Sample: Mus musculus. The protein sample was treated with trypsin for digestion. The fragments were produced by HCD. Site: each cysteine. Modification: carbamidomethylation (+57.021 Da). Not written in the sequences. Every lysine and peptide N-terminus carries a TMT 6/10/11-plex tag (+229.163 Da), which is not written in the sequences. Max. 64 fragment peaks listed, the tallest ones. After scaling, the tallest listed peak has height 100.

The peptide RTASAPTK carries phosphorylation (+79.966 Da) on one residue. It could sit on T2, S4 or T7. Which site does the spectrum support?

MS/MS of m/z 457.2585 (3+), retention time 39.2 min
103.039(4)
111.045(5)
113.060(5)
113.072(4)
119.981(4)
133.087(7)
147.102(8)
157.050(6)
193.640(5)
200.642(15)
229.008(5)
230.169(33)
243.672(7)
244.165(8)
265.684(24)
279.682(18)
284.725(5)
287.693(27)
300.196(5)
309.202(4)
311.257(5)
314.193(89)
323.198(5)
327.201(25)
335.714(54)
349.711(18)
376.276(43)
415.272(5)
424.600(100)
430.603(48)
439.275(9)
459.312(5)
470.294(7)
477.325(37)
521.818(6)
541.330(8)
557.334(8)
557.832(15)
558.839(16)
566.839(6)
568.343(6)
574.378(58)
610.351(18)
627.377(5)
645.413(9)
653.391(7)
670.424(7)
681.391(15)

With the modification at S4, the peptide reads RTAS(+79.97)APTK. It is S4, and not T2, that fits b2^2+ at 244.165 and b3^2+ at 279.682. What is seen for y3^2+ at 287.693, y2 at 477.325 and y3 at 574.378 fits S4 and does not fit T7.

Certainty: very high
What each peak is: 376.276 [y1], 477.325 [y2], 574.378 [y3], 287.693 [y3^2+], 645.413 [y4], 193.640 [b1^2+], 244.165 [b2^2+], 279.682 [b3^2+], 459.312 [y2-H2O], 470.294 [b2-NH3], 541.330 [b3-NH3], 627.377 [b4-H3PO4], 314.193 [b4-H3PO4^2+], 349.711 [b5-H3PO4^2+], 424.600 [precursor-H3PO4^3+], 230.169 [whole tag]